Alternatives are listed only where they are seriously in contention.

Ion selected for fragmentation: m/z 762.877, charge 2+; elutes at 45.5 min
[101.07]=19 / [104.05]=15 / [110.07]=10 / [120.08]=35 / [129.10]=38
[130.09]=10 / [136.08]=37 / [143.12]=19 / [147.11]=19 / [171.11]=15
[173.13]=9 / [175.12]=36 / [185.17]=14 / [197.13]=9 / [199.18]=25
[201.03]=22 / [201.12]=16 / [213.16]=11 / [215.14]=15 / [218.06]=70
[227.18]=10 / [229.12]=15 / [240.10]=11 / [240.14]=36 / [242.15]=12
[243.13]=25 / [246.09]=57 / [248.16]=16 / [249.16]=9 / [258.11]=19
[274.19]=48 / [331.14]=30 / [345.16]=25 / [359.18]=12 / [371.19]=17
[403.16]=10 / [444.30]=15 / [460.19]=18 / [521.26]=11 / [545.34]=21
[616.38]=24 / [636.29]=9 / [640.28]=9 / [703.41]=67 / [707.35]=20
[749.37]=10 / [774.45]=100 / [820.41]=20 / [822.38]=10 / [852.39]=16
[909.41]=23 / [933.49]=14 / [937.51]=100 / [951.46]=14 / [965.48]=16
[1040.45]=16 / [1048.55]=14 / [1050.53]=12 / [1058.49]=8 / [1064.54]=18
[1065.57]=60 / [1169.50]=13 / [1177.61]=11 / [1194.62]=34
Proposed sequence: GC[Carbamidomethyl]LEQYASATGIVR
Match probability: 99%
Other possibilities: n/a
PTMs: carbamidomethylation on C2; Formula: C64H105N19O22S; Cleavages seen: 11 of 13; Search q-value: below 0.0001; Stretches of unproven order: G1-C2, G11-I12
Peak labels:
101.07	Imm-Q
136.08	Imm-Y
143.12	internal GI-CO
171.11	internal GI
175.12	y(1)
185.17	internal IV-CO
213.16	internal IV
215.14	internal LE-CO
218.06	b(2)
240.10	internal EQ-H2O
243.13	internal LE
258.11	internal EQ
274.19	y(2)
331.14	b(3)
371.19	internal LEQ
403.16	internal C[Carbamidomethyl]LE
444.30	y(4)
460.19	b(4)
545.34	y(5)
616.38	y(6)
703.41	y(7)
774.45	y(8)
937.51	y(9)
1048.55	y(10)-NH3
1065.57	y(10)
1194.62	y(11)
Probable second peptide in the scan: MNVLVINC[Carbamidomethyl]GSSSLK [z=2] - y(1) 147.11, b(2) 246.09, b(3) 345.16, y(8) 852.39, y(9) 965.48, y(10) 1064.54

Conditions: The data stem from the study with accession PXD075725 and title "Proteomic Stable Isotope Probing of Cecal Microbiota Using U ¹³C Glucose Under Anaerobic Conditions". The proteins were cleaved with trypsin. The instrument in this experiment was Orbitrap Fusion Lumos; ions were fragmented by HCD.